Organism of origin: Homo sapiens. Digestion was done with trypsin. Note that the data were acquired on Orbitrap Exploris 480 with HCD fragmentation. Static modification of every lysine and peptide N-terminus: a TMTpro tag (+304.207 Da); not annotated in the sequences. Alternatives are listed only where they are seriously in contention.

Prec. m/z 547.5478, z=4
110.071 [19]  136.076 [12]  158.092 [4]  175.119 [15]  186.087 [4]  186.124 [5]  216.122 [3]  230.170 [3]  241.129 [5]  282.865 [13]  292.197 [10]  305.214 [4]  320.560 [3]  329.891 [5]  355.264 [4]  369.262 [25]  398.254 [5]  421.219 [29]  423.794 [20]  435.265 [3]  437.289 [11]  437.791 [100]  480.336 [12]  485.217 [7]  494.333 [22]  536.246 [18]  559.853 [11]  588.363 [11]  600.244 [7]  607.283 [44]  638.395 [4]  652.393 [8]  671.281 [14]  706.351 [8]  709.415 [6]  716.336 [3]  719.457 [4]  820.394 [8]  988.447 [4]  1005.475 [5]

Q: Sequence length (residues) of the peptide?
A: 13 residues long.

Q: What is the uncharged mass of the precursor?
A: 2186.162 Da = 4 × (m/z − 1.00728).

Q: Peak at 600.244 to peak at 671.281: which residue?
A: The step is 71.037; alanine (A) has residue mass 71.037 and matches it.

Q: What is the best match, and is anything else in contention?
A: KHIMGQNVADYM[+15.9949]R
Confidence in the match: 0.99

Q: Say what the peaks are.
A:
175.119: y1 +R
485.217: y3 +YM[+15.9949]
600.244: y4 +D
671.281: y5 +A
369.262: b1(2+) +K
437.791: b2(2+) +H
292.197: b2(3+)
494.333: b3(2+) +I
329.891: b3(3+)
559.853: b4(2+) +M
588.363: b5(2+) +G
652.393: b6(2+) +Q
435.265: b6(3+)
709.415: b7(2+) +N
158.092: y1-NH3
421.219: y3-CH4SO
536.246: y4-CH4SO
607.283: y5-CH4SO
706.351: y6-CH4SO
820.394: y7-CH4SO
1005.475: y9-CH4SO
186.087: internal GQ
110.071: immonium H
136.076: immonium Y
305.214: intact tag